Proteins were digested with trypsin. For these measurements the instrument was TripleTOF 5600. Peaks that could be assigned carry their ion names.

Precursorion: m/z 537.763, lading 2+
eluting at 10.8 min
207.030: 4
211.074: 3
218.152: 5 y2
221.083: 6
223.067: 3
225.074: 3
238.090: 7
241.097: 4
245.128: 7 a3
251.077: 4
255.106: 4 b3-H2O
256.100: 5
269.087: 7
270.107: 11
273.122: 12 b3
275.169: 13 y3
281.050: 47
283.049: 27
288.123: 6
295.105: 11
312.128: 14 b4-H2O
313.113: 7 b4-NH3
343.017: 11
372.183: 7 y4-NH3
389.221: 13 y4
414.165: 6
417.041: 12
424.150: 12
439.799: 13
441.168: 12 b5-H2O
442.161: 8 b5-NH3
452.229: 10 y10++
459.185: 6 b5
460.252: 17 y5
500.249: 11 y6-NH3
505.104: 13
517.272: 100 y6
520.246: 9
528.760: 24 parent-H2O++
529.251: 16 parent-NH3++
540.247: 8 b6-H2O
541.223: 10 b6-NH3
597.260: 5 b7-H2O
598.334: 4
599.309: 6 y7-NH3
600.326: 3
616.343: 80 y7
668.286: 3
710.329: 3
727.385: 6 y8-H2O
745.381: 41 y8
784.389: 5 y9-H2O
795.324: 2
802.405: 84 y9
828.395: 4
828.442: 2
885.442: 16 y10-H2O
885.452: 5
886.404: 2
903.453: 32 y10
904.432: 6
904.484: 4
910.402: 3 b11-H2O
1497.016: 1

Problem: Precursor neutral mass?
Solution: 1073.511 Da, which is the difference m/z − 1.00728 multiplied by 2.

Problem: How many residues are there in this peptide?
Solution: The peptide is 12 residues long.

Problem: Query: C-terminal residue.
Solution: Lysine, symbol K.

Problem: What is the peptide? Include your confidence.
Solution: GNTGEVGANGAK
Estimated confidence: 99%